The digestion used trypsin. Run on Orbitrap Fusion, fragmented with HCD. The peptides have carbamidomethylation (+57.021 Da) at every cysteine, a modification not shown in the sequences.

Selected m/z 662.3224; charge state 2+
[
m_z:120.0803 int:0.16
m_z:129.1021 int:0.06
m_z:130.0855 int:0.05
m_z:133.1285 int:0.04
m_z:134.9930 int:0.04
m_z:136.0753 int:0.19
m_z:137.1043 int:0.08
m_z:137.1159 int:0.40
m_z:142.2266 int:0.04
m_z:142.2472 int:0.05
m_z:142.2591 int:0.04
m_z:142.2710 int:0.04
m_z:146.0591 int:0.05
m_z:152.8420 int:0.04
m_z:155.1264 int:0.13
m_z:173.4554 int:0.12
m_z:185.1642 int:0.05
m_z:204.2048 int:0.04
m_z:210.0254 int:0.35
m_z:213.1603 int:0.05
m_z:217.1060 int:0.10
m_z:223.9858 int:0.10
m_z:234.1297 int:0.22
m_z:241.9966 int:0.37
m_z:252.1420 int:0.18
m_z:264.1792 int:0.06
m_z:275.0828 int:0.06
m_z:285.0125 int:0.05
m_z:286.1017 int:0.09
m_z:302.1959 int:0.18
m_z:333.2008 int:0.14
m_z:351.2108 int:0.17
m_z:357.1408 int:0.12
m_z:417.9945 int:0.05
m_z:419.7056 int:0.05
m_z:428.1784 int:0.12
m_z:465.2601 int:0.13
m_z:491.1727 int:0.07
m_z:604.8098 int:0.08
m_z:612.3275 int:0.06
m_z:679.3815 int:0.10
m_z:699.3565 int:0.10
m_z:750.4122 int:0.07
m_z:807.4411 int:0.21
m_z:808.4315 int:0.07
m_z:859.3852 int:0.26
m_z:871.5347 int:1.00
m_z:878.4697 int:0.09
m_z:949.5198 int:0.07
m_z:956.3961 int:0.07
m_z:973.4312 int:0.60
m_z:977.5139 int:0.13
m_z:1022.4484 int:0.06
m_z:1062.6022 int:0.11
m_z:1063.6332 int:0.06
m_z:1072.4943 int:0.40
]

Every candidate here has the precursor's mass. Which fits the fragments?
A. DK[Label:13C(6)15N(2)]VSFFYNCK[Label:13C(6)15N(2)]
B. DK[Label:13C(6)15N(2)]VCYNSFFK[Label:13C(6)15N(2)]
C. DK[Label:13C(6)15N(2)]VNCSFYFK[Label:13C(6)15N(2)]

Candidate C: DK[Label:13C(6)15N(2)]VNCSFYFK[Label:13C(6)15N(2)]. The matched b and y ions number 6 for A, 8 for B and 12 for C.

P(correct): 0.99
Peak assignments:
y(1): 155.1264
y(2): 302.1959
y(4): 612.3275
y(5): 699.3565
y(7): 973.4312
y(8): 1072.4943
y(9)^2: 604.8098
b(2): 252.1420
b(3): 351.2108
b(4): 465.2601
b(7): 859.3852
b(8): 1022.4484
y(1)-18: 137.1159
y(7)-17: 956.3961
b(2)-18: 234.1297
b(3)-18: 333.2008
int(NC): 275.0828
imm(F): 120.0803
imm(Y): 136.0753